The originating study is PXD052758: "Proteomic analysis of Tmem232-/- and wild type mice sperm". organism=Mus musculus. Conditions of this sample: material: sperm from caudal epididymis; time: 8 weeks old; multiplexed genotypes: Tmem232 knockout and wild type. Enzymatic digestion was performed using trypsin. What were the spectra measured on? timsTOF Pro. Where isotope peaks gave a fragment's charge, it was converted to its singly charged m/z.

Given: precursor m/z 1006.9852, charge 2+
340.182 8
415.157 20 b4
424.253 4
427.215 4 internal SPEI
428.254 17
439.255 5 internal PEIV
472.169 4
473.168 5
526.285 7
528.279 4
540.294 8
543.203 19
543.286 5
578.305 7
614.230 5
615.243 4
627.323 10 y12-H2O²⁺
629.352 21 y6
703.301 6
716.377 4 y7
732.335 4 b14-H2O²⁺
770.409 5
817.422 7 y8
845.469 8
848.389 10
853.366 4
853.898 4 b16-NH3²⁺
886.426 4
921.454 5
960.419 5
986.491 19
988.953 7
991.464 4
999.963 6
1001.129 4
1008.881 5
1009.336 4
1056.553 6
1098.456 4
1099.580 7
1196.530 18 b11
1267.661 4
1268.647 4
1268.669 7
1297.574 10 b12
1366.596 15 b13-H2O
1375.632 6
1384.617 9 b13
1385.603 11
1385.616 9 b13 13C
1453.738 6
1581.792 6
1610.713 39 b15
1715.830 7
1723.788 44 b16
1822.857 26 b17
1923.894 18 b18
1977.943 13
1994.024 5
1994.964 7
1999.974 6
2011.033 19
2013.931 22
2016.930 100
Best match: NDANPETHAFVTSPEIVTA
Posterior probability: 90%
Modified residues: none; Molecular formula: C87H133N23O32; Error: +3.5 ppm; Share of listed intensity explained: 39%; Bond coverage: 8 of 18